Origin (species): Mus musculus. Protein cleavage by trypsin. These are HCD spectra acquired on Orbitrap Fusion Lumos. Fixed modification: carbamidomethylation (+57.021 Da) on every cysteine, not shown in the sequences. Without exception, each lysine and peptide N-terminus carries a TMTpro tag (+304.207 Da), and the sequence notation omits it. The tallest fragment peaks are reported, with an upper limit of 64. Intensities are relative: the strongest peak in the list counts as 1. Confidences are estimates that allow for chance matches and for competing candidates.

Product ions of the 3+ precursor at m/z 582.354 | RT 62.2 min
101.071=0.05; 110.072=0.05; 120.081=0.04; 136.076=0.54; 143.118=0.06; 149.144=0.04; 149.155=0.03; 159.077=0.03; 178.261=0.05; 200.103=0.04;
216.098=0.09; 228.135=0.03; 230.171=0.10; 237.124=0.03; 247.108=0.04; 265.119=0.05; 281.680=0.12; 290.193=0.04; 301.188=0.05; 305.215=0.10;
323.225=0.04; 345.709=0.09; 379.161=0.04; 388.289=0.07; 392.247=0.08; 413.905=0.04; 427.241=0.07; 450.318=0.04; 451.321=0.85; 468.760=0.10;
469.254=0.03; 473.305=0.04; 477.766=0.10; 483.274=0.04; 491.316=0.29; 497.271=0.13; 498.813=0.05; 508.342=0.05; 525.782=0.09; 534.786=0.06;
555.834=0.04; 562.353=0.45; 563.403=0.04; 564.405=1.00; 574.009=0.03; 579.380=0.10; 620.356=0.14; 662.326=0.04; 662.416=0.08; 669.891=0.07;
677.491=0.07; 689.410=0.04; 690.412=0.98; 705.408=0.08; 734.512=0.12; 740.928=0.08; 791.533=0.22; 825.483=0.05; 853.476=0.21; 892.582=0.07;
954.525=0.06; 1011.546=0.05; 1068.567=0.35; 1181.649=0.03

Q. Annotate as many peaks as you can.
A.
* 101.07 = immonium Q
* 136.08 = immonium Y
* 159.08 = int. TG
* 200.10 = int. AQ
* 216.10 = int. TGG
* 228.14 = int. GGI
* 237.12 = int. YT-CO
* 247.11 = int. YT-H2O
* 265.12 = int. YT
* 305.22 = intact tag
* 379.16 = int. YTGG
* 392.25 = b1+
* 451.32 = y1+
* 473.31 = b2-H2O+
* 491.32 = b2+
* 562.35 = b3+
* 564.41 = y2+
* 662.42 = a4+
* 677.49 = y3+
* 690.41 = b4+
* 734.51 = y4+
* 791.53 = y5+
* 825.48 = a5+
* 853.48 = b5+
* 892.58 = y6+
* 954.53 = b6+
* 1011.55 = b7+
* 1068.57 = b8+
* 1181.65 = b9+

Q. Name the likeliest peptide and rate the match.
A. SVAQYTGGIIK [firm, 99%]

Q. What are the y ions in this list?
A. y1, y2, y3, y4, y5 and y6.

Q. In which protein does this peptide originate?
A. Mitochondrial-processing peptidase subunit alpha (Pmpca, Q9DC61), residues 288 to 298.

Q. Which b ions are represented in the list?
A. b1, b2, b3, b4, b5, b6, b7, b8 and b9.

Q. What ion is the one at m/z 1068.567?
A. Peak m/z 1068.567 -> b8+: the first 8 residues (SVAQYTGG), charge 1+.